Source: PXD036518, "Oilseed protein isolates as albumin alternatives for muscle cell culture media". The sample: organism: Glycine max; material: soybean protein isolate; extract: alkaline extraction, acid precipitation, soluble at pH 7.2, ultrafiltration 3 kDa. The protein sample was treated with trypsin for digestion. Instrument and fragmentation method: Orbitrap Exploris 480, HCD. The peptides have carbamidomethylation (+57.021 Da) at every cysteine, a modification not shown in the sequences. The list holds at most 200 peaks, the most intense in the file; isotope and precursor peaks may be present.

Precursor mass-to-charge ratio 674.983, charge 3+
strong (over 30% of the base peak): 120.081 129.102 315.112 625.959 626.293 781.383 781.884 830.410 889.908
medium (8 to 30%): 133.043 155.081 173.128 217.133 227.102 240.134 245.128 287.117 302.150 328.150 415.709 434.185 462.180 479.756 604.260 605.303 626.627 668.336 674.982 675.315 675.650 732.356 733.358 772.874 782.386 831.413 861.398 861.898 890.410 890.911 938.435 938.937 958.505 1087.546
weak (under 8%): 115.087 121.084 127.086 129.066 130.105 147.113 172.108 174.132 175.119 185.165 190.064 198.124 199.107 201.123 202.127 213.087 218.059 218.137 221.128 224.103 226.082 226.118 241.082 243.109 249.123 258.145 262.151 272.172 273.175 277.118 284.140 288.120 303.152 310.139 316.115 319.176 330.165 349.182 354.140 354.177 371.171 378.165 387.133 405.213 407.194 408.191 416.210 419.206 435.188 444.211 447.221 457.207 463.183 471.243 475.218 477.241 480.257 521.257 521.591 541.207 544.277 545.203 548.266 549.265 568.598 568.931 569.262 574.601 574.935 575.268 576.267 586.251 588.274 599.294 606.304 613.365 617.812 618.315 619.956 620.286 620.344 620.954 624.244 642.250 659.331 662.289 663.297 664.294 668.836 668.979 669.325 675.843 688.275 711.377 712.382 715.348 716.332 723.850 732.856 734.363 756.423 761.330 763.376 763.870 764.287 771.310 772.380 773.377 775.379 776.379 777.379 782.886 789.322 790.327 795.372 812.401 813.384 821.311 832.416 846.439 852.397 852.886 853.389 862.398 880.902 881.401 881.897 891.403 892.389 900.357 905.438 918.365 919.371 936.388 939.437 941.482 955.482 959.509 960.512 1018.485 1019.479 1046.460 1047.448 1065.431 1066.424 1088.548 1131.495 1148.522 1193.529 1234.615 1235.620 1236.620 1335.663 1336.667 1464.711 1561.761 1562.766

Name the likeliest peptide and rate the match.
FPGCPETFEKPQQQSSR [0.99]

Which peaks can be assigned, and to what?
120.081 [imm F] | 121.084 [imm F M+1] | 127.086 [internal PG-CO] | 133.043 [imm C(cam)] | 155.081 [internal PG] | 175.119 [y1] | 190.064 [internal GC-CO] | 198.124 [internal PQ-CO] | 199.107 [internal PE-CO] | 217.133 [a2] | 218.059 [internal GC] | 218.137 [a2 M+1] | 221.128 [internal TF-CO] | 226.118 [internal PQ] | 227.102 [internal PE] | 240.134 [internal EK-H2O] | 245.128 [b2] | 249.123 [internal TF] | 258.145 [internal EK] | 262.151 [y2] | 277.118 [internal FE] | 284.140 [b3-H2O] | 302.150 [b3] | 303.152 [b3 M+1] | 310.139 [internal PET-H2O] | 315.112 [internal PGC] | 316.115 [internal PGC M+1] | 328.150 [internal PET] | 349.182 [y3] | 354.177 [internal PQQ] | 378.165 [internal ETF] | 387.133 [internal CPE] | 405.213 [internal FEK] | 407.194 [y7-NH3²⁺] | 415.709 [y7²⁺] | 416.210 [y7²⁺ M+1] | 434.185 [a4] | 435.188 [a4 M+1] | 462.180 [b4] | 463.183 [b4 M+1] | 471.243 [y8-NH3²⁺] | 475.218 [internal PETF] | 477.241 [y4] | 479.756 [y8²⁺] | 480.257 [y8²⁺ M+1] | 541.207 [internal PGCPE] | 544.277 [y9²⁺] | 574.601 [y14³⁺] | 574.935 [y14³⁺ M+1] | 575.268 [y14³⁺ M+2] | 588.274 [y5-NH3] | 604.260 [internal PETFE] | 605.303 [y5] | 606.304 [y5 M+1] | 617.812 [y10²⁺] | 618.315 [y10²⁺ M+1] | 625.959 [y16³⁺] | 626.293 [y16³⁺ M+1] | 626.627 [y16³⁺ M+2] | 642.250 [internal PGCPET] | 659.331 [y11-H2O²⁺] | 668.336 [y11²⁺] | 668.836 [y11²⁺ M+1] | 668.979 [p-H2O³⁺] | 674.982 [p³⁺] | 675.315 [p³⁺ M+1] | 675.650 [p³⁺ M+2] | 688.275 [b6] | 715.348 [y6-H2O] | 716.332 [y6-NH3] | 723.850 [y12-H2O²⁺] | 732.356 [internal PETFEK] | 733.358 [y6] | 734.363 [y6 M+1] | 761.330 [a7] | 771.310 [b7-H2O] | 772.380 [y13-H2O²⁺] | 772.874 [y13-NH3²⁺] | 773.377 [y13-NH3²⁺ M+1] | 781.383 [y13²⁺] | 781.884 [y13²⁺ M+1] | 782.386 [y13²⁺ M+2] | 782.886 [y13²⁺ M+3] | 789.322 [b7] | 790.327 [b7 M+1] | 812.401 [y7-H2O] | 813.384 [y7-NH3] | 830.410 [y7] | 831.413 [y7 M+1] | 832.416 [y7 M+2] | 852.397 [y14-H2O²⁺] | 852.886 [y14-NH3²⁺] | 853.389 [y14-NH3²⁺ M+1] | 861.398 [y14²⁺] | 861.898 [y14²⁺ M+1] | 862.398 [y14²⁺ M+2] | 880.902 [y15-H2O²⁺] | 881.401 [b15²⁺] | 881.897 [b15²⁺ M+1] | 889.908 [y15²⁺] | 890.410 [y15²⁺ M+1] | 890.911 [y15²⁺ M+2] | 936.388 [b8] | 938.435 [y16²⁺] | 938.937 [y16²⁺ M+1] | 939.437 [y16²⁺ M+2] | 941.482 [y8-NH3] | 958.505 [y8] | 959.509 [y8 M+1] | 960.512 [y8 M+2] | 1065.431 [b9] | 1087.546 [y9] | 1088.548 [y9 M+1] | 1193.529 [b10] | 1234.615 [y10] | 1235.620 [y10 M+1] | 1236.620 [y10 M+2] | 1335.663 [y11] | 1336.667 [y11 M+1] | 1464.711 [y12] | 1561.761 [y13] | 1562.766 [y13 M+1]